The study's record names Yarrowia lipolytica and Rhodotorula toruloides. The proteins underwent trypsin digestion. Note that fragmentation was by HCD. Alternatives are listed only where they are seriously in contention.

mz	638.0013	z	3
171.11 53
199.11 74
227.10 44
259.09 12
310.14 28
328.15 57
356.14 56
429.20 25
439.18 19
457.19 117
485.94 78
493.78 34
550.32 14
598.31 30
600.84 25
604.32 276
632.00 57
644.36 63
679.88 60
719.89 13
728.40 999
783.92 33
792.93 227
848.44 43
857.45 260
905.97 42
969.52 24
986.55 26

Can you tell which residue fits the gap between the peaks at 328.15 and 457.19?
The residue matching the gap of 129.04 is glutamate (E), residue mass 129.04.

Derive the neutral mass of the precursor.
In daltons, 1910.982, from (m/z − 1.00728) × 3.

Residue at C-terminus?
R = arginine.

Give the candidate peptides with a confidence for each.
TPEEPASTLPVYAQRPR
Confidence: confident

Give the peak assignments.
986.55 [y8], 493.78 [y8++], 550.32 [y9++], 600.84 [y10++], 644.36 [y11++], 679.88 [y12++], 728.40 [y13++], 792.93 [y14++], 857.45 [y15++], 905.97 [y16++], 604.32 [y16+++], 199.11 [b2], 328.15 [b3], 457.19 [b4], 969.52 [y8-NH3], 719.89 [y13-NH3++], 783.92 [y14-H2O++], 848.44 [y15-H2O++], 310.14 [b3-H2O], 439.18 [b4-H2O], 171.11 [a2], 429.20 [a4], 632.00 [parent-H2O+++], 227.10 [internal-PE], 259.09 [internal-EE], 356.14 [internal-PEE]